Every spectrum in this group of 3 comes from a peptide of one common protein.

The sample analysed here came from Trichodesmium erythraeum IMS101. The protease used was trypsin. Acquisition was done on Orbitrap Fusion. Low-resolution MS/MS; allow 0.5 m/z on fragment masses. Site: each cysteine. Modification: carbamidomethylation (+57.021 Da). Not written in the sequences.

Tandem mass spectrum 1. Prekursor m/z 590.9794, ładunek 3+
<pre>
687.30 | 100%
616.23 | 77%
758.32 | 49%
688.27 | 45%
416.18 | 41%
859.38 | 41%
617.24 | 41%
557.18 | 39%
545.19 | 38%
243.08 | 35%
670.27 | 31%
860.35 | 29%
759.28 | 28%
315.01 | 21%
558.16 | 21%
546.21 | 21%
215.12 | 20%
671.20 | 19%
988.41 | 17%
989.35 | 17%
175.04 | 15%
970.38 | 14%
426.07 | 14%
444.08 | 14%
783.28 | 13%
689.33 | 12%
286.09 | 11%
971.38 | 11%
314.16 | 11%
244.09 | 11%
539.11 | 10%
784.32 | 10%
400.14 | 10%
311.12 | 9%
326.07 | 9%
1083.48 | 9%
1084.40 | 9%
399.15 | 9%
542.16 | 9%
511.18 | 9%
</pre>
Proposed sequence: IEAQDILETAAAELQR
Chance of being right: 99%
Identified fragments:
* 687.30 = y6
* 616.23 = y5
* 758.32 = y7
* 688.27 = y6 M+1
* 416.18 = y3
* 859.38 = y8
* 617.24 = y5 M+1
* 557.18 = b5
* 545.19 = y4
* 243.08 = b2
* 670.27 = b6
* 759.28 = y7 M+1
* 215.12 = a2
* 988.41 = y9
* 175.04 = y1
* 970.38 = y9-H2O
* 783.28 = b7
* 286.09 = a3 or y2-NH3
* 971.38 = y9-H2O M+1
* 314.16 = b3
* 539.11 = b5-H2O
* 1083.48 = y10-H2O
* 399.15 = y3-NH3

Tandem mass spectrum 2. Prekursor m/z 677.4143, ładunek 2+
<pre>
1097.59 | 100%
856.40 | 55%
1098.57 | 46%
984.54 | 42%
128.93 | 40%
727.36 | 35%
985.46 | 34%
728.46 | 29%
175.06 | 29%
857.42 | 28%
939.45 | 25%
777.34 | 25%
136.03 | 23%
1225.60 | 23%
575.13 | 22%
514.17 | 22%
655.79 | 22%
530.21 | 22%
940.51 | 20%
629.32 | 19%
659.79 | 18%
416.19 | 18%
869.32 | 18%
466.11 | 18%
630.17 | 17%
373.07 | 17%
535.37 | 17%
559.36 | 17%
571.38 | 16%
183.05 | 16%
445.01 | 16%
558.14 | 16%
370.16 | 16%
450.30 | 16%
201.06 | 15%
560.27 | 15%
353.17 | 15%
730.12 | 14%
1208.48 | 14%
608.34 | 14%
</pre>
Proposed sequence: KQLQEVVLAAVR
Chance of being right: 99%
Identified fragments:
* 1097.59 = y10
* 856.40 = y8
* 1098.57 = y10 M+1
* 984.54 = y9
* 727.36 = y7
* 175.06 = y1
* 857.42 = y8 M+1
* 1225.60 = y11
* 416.19 = y4
* 370.16 = b3
* 353.17 = b3-NH3

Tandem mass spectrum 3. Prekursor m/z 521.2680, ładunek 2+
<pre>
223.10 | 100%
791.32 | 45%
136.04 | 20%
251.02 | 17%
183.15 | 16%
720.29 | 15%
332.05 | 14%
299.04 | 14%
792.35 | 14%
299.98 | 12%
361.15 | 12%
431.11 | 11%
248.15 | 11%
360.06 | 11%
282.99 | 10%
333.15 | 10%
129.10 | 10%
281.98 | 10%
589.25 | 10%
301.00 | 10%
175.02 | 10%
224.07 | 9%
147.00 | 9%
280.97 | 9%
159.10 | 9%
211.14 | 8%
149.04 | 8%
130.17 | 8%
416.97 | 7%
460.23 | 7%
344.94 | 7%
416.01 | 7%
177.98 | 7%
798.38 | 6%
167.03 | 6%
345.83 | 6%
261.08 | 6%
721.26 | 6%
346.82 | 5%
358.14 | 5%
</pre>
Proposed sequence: SYAMEVLTK
Chance of being right: 99%
Identified fragments:
* 223.10 = a2
* 791.32 = y7
* 136.04 = immonium Y
* 251.02 = b2
* 720.29 = y6
* 792.35 = y7 M+1
* 361.15 = y3
* 248.15 = y2
* 129.10 = y1-H2O
* 589.25 = y5
* 147.00 = y1
* 460.23 = y4
* 721.26 = y6 M+1

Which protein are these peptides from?
Transcription antitermination protein NusB (nusB, Q118A6).

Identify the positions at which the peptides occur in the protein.
KQLQEVVLAAVR (30-41), IEAQDILETAAAELQR (45-60), SYAMEVLTK (116-124).

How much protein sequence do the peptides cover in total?
18%, that is 37 of 207 residues.